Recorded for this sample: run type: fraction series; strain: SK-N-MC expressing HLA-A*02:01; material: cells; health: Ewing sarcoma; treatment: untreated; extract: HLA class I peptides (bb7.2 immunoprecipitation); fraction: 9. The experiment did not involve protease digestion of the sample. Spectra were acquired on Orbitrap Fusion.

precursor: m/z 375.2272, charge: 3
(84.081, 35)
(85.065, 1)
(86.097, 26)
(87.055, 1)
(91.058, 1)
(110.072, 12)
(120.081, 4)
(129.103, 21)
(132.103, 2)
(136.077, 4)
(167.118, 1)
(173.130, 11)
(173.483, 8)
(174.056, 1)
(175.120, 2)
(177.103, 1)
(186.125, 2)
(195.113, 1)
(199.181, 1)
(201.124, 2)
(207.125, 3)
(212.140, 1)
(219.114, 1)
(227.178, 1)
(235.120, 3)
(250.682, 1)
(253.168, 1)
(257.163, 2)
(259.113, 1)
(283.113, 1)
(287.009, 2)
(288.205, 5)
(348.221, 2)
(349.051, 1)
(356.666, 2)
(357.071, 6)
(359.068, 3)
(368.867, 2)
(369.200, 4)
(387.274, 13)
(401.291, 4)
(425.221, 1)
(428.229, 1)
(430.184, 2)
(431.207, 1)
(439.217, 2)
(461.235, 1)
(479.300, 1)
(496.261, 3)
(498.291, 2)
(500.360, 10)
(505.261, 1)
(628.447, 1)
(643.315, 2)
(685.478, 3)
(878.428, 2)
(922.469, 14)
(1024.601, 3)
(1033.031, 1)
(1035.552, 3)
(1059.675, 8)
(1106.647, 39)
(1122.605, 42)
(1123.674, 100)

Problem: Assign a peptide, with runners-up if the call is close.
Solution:
* KM[Oxidation]YGKIIRV, 0.99

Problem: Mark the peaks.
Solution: 1123.674: precursor, 84.081: Imm-K-NH3, 86.097: Imm-L/I, 387.274: y3, 500.360: y4, 369.200: b6++, 136.077: Imm-Y, 685.478: y6, 257.163: y2-NH3, 498.291: y8++, 250.682: y4++, 259.113: b2-NH3, 212.140: b2-CH4SO, 628.447: y5

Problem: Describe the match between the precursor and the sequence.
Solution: The mass error is +1.3 ppm, as the calculated m/z is 375.2267.

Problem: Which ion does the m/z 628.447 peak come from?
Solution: m/z: 628.447 | Ion: y5 | Description: the last 5 residues (KIIRV), charge 1+

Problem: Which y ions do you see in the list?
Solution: y3, y4, y5, y6 and y8.